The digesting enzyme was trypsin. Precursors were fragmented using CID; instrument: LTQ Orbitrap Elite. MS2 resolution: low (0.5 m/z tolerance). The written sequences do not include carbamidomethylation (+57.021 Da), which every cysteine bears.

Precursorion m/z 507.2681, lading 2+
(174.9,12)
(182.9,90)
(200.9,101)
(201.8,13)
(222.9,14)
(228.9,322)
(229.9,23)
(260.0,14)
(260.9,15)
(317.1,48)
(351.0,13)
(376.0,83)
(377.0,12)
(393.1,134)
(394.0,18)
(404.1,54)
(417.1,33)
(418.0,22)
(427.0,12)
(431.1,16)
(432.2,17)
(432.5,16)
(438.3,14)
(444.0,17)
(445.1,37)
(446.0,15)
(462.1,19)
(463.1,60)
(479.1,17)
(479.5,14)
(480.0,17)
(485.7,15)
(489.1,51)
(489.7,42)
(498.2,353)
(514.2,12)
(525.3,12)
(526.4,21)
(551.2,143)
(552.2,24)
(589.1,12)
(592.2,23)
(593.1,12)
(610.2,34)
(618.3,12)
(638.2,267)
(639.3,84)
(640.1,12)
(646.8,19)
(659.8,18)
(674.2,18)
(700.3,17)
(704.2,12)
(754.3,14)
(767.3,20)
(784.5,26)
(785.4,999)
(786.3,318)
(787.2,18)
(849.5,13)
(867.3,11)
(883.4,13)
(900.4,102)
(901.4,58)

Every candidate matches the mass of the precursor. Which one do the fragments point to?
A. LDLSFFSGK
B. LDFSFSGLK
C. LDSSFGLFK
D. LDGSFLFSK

The answer is LDFSFSGLK, option B. Looking at matched b and y ions, we get 6 for A, 14 for B, 5 for C and 5 for D.

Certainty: 99%
Annotated peaks: 785.4 is y7, 498.2 is p-H2O²⁺, 228.9 is b2, 786.3 is y7 isotope, 638.2 is y6, 551.2 is y5, 393.1 is y7²⁺, 900.4 is y8, 200.9 is a2, 639.3 is y6 isotope, 376.0 is b3, 463.1 is b4, 901.4 is y8 isotope, 404.1 is y4, 317.1 is y3, 445.1 is b4-H2O, 610.2 is b5, 552.2 is y5 isotope, 592.2 is b5-H2O, 767.3 is y7-H2O, 446.0 is b4-H2O isotope, 377.0 is b3 isotope, 593.1 is b5-H2O isotope